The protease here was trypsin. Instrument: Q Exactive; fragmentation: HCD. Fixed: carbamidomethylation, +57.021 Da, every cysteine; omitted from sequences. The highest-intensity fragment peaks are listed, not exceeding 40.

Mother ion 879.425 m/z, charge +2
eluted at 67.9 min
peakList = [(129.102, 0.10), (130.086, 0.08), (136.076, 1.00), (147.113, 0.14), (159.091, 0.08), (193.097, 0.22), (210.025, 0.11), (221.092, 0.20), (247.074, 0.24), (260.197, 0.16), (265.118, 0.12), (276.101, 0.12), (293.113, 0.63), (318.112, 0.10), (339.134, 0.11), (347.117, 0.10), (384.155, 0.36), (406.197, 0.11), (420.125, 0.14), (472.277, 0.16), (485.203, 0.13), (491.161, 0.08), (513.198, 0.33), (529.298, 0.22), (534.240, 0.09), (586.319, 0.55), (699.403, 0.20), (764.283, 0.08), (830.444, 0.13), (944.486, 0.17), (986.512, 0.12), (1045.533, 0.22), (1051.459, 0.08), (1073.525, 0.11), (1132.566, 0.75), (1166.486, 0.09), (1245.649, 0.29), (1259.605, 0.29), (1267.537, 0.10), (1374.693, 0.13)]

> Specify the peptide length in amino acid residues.
16 residues.

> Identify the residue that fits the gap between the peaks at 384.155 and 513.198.
The gap is 129.043, which matches glutamate (E), residue mass 129.043.

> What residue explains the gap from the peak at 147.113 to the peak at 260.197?
The separation is 113.084, consistent with leucine or isoleucine (L/I) at residue mass 113.084.

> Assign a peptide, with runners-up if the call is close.
GYYEISTNMLGGPDLK
Match confidence: 0.99
Lower-ranked matches: nothing close

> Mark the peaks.
y1-H2O 129.10 | y1-NH3 130.09 | Y immonium 136.08 | y1 147.11 | a2 193.10 | b2 221.09 | y2 260.20 | internal-YE-CO 265.12 | internal-YE 293.11 | b3 384.16 | internal-YEI 406.20 | y4 472.28 | a4 485.20 | b4 513.20 | y5 529.30 | y6 586.32 | y7 699.40 | y8 830.44 | y9 944.49 | y10 1045.53 | y11 1132.57 | y12 1245.65 | y13 1374.69